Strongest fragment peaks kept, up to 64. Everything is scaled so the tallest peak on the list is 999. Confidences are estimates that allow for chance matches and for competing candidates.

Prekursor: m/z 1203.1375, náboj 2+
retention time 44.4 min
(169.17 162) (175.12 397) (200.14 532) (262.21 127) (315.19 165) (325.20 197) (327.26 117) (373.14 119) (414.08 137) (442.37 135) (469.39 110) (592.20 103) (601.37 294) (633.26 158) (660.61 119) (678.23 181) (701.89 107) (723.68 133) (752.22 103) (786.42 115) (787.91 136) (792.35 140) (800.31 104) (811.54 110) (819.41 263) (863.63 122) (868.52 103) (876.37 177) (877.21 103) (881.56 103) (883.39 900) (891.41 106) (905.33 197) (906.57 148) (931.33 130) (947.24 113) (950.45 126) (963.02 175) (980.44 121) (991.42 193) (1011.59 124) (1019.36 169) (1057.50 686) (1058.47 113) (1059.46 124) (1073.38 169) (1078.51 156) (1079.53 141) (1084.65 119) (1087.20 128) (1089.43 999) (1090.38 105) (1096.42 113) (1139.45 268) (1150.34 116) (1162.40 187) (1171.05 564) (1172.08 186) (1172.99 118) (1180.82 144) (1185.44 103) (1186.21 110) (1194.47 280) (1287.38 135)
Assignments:
* 175.12 = y1
* 601.37 = y6
* 786.42 = y8
* 883.39 = y9
* 1011.59 = y10
* 819.41 = y15²⁺
* 963.02 = y18²⁺
* 1089.43 = y21²⁺
* 325.20 = b3
* 905.33 = b9
* 1019.36 = b10
* 200.14 = a2
* 991.42 = a10 or y19²⁺
Candidate peptides:
* NIPVGSTVHNVEM(+15.99)KPGKGGQLAR | very high, 99%
Mods: oxidation on M13 | Calculated monoisotopic mass: 2404.2645 Da | Mass error: -1.7 ppm | Explained intensity: 37% | Order not shown by the fragments: N1-I2, V4-G5, S6-V8, V11-M13, G16-K17, G18-A22

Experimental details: Biological source: Salmonella phage SPN3US. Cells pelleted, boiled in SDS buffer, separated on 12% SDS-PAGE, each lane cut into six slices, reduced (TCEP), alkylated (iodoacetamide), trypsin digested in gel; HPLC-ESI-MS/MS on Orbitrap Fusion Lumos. Conditions of this sample: material: cells; medium: M9CA medium with glucose. Proteins were digested with trypsin. The instrument was Orbitrap Fusion Lumos. MS2 resolution: low (0.5 m/z tolerance).